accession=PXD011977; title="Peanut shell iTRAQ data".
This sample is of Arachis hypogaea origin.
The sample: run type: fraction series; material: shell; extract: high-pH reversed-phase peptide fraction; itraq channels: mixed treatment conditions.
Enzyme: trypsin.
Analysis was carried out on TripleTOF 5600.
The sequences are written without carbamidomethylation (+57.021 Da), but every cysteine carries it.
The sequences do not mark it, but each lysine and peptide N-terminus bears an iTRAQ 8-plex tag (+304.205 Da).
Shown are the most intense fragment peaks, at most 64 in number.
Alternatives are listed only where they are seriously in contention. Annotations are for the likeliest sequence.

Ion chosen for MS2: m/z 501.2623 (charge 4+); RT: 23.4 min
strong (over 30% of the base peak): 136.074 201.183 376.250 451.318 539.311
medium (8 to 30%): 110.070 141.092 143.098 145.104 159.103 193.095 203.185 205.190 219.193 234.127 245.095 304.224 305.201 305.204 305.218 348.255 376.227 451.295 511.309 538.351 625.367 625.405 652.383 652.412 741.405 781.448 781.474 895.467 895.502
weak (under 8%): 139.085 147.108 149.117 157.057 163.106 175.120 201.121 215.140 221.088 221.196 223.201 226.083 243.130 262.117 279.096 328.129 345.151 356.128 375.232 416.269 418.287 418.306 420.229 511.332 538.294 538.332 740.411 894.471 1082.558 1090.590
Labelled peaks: 451.32 is y1 +K, 538.35 is y2 +S, 740.41 is y4 +DS, 376.25 is b1 +A, 539.31 is b2 +Y, 781.45 is b4 +LE, 1082.56 is b7-NH3, 348.26 is a1, 262.12 is int. NF, 279.10 is int. YD, 136.07 is immonium Y
Rank 1: AYLENFGYDSSK [99%]
PTMs: only the fixed ones | Formula: C77[13C]14H136N20[15N]2O28 | Explained intensity: 39% | Bond coverage: 6 of 11 | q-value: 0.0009 | Order taken from the database: L3-E4, N5-Y8, D9-S10